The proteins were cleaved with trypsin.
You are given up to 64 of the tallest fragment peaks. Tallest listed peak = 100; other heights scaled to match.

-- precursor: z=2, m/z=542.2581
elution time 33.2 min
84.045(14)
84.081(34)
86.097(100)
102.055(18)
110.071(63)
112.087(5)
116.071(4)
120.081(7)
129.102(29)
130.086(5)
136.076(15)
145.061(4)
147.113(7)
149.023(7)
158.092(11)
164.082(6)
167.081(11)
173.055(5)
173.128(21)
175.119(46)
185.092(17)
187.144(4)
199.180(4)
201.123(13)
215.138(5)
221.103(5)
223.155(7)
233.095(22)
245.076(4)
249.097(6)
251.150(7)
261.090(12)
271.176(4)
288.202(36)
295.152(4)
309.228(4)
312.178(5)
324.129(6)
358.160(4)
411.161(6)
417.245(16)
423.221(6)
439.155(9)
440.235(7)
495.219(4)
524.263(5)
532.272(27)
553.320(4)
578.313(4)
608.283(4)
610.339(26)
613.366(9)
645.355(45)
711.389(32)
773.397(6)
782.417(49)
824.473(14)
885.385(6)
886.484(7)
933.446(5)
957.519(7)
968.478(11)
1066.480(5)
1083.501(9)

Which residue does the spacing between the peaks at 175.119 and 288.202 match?
They sit 113.083 apart, and that matches leucine or isoleucine (L/I) (residue mass 113.084).

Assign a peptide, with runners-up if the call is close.
N(+0.98)GEHLDEIR
How sure: high

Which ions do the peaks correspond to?
immonium E-H2O (84.05), immonium L/I (86.10), immonium E (102.06), immonium H (110.07), immonium R-NH3 (112.09), a2 (145.06), y1-NH3 (158.09), b2 (173.06), y1 (175.12), internal HL-CO (223.16), internal DE (245.08), internal HL (251.15), y2-NH3 (271.18), y2 (288.20), internal GEH (324.13), internal LDE (358.16), a4 (411.16), y3 (417.25), b4 (439.16), internal EHLD (495.22), y4 (532.27), y5 (645.36), y6 (782.42), y8 (968.48), parent (1083.50)

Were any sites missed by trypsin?
Count: 0.

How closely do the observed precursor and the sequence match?
The deviation from the calculated m/z of 542.2569 is +2.2 ppm.

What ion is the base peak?
m/z 86.097 represents immonium L/I, namely the immonium ion of leucine or isoleucine.

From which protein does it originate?
EF-hand domain-containing protein (A0A5K4FCA5), residues 268 to 276; it is shared, with other genes numbering 1.